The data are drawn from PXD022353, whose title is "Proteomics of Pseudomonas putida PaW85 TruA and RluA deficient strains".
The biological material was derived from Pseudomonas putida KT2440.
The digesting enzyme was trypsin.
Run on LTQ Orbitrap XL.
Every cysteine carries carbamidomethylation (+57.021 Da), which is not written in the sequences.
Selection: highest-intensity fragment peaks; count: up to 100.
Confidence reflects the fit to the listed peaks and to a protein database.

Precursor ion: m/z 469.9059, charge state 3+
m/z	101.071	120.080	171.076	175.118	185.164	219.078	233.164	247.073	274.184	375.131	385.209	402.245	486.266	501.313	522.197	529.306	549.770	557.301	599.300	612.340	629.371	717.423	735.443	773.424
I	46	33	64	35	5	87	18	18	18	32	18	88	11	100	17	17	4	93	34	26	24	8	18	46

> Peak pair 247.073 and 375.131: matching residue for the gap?
The separation is 128.058, consistent with glutamine (Q) at residue mass 128.059.

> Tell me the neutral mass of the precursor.
Subtract 1.00728 from the m/z and multiply the result by 3: 1406.696 Da.

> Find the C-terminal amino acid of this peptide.
Arginine, written R.

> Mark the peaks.
- 175.12: y1 +R
- 274.18: y2 +V
- 402.25: y3 +Q
- 501.31: y4 +V
- 629.37: y5 +Q
- 773.42: y7 +GS
- 247.07: b2 +DM
- 375.13: b3 +Q
- 522.20: b4 +F
- 612.34: y5-NH3
- 219.08: a2
- 101.07: imm(Q)
- 120.08: imm(F)

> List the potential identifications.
{"DMQFLGSQVQVR": "99%"}

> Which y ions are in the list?
y1, y2, y3, y4, y5 and y7.

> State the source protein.
Elongation factor 4 (lepA, Q88MY7), residues 434 to 445.

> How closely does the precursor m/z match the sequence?
Since the calculated m/z is 469.9065, the error works out to -1.3 ppm.